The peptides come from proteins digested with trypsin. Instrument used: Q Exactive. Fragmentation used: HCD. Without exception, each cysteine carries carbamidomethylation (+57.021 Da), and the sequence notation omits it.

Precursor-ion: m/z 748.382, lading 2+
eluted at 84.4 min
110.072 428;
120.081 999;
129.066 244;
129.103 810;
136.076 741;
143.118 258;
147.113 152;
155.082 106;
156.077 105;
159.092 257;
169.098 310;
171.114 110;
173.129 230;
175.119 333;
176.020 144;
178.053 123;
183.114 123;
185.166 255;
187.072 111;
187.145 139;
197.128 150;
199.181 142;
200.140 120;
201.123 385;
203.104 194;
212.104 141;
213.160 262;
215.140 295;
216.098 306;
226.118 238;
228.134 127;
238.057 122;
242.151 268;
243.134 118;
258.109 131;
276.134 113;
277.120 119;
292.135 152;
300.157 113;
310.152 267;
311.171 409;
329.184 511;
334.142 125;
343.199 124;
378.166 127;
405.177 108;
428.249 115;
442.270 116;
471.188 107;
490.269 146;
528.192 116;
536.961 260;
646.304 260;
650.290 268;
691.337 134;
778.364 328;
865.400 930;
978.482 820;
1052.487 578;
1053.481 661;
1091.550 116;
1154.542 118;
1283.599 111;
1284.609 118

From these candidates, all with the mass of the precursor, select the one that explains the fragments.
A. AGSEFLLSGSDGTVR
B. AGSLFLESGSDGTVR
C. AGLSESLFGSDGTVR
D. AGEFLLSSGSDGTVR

The answer is AGEFLLSSGSDGTVR, option D. How many b and y ions does each candidate match? 5 for A, 6 for B, 5 for C and 8 for D.

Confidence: 99%
Marked peaks: {"175.119": "y1", "691.337": "y7", "778.364": "y8", "865.400": "y9", "978.482": "y10", "129.066": "b2", "258.109": "b3", "405.177": "b4", "334.142": "int GEF", "120.081": "imm(F)"}